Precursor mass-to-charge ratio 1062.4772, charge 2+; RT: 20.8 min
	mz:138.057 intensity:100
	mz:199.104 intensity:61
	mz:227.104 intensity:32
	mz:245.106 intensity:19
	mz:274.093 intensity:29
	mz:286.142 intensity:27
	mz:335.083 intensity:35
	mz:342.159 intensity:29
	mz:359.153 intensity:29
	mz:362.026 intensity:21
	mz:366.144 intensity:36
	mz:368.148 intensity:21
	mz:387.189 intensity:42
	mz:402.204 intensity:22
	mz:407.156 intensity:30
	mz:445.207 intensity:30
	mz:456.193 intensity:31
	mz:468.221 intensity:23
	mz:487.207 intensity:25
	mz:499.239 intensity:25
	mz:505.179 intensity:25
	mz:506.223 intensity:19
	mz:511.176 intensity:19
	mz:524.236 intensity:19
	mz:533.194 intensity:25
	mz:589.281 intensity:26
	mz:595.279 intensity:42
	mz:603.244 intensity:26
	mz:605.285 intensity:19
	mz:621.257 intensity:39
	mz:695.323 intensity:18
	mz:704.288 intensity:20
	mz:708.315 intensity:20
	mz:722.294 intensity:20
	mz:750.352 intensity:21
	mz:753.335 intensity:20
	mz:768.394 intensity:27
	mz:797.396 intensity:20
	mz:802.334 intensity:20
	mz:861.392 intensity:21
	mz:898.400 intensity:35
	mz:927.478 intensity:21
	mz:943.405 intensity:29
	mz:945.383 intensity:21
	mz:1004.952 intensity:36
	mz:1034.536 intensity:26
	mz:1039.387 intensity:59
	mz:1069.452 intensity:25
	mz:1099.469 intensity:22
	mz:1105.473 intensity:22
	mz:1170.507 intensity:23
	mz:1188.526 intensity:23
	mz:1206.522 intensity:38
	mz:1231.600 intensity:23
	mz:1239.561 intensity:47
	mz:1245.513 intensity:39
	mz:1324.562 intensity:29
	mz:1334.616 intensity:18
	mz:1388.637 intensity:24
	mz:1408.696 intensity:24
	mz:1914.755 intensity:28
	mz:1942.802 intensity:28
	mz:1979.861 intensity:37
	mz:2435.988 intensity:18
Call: TPSYGDTYTCVVEHTGAPEP
Assignment confidence: very strong
PTMs: none | Error: +11.5 ppm | Explained intensity: 24% | Cleavages seen: 11 of 19 | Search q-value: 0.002 | Organism: Homo sapiens | Neutral mass: 2122.940 Da
Labelled peaks: 199.10 b2, 1239.56 y12, 621.26 b6, 1004.95 b19(2+), 227.10 y2-18, 342.16 y3, 286.14 b3, 603.24 b6-18, 1188.53 b11, 1170.51 b11-18, 704.29 b7-18, 722.29 b7, 708.32 y7, 245.11 y2, 506.22 b5

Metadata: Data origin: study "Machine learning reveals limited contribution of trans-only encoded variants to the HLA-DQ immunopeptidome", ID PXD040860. Source organism: Homo sapiens. Conditions of this sample: run type: fraction series; strain: IHW09013; material: HLA-homozygous B lymphoblastoid cells; medium: RPMI with 15% fetal bovine serum and sodium pyruvate; extract: HLA-DQ-bound peptides (SPVL3 antibody affinity eluate); fraction: RP-HPLC fraction 21. Enzyme: none (no digestion step). What were the spectra measured on? TripleTOF 5600.